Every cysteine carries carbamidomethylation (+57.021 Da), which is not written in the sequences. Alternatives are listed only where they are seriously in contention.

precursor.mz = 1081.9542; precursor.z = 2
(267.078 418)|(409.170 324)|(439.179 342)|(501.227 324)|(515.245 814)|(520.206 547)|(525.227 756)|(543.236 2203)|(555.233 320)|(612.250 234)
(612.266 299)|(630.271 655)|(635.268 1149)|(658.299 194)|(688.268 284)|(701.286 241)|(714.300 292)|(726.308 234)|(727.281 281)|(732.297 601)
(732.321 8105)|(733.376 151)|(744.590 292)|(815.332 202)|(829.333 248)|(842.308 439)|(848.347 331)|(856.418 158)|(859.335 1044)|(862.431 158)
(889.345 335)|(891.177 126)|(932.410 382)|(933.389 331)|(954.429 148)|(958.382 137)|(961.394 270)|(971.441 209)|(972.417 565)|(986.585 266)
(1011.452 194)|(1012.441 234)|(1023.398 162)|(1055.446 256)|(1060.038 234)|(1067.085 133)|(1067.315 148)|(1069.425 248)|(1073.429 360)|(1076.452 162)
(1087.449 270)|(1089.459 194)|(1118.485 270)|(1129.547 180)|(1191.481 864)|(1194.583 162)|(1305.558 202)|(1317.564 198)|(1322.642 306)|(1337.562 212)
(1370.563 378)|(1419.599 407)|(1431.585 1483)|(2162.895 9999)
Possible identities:
  DGQELSNDLDTQDPPEDM[+15.9949]K: firm
Molecular formula: C86H135N23O40S | Theoretical neutral mass: 2161.8957 Da | Bonds covered: 9 of 18 | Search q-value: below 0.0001 | Protein: Shiftless antiviral inhibitor of ribosomal frameshifting protein homolog (SHFL, Q32L09) | Species: Bos taurus | Order not fixed by the main ion series: D1-L5, T11-D13, P15-E16, D17-K19
Interpreted peaks: parent = 2162.895, y6 = 732.321, b5 = 543.236, b13 = 1431.585, y5 = 635.268, b8 = 859.335, y10 = 1191.481, a5 = 515.245, b5-H2O = 525.227, b6 = 630.271, b9 = 972.417, y4-H2O = 520.206, b8-NH3 = 842.308, y12 = 1419.599, parent-NH3(2+) = 1073.429, internal DPPE = 439.179, y3 = 409.170, b6-H2O = 612.266, y6-H2O = 714.300, b7-NH3 = 727.281, b10 = 1087.449, y7-H2O = 829.333, b10-H2O = 1069.425, y12-H2O(2+) = 701.286, b7-H2O = 726.308, y9 = 1076.452, y8-NH3 = 958.382

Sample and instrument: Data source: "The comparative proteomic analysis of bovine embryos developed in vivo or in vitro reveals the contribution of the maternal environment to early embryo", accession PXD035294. The sample material stems from Bos taurus. Sample conditions: material: pool of 4 embryos; time: 8-12 cell stage. For digestion, trypsin was used. MS/MS acquired on timsTOF.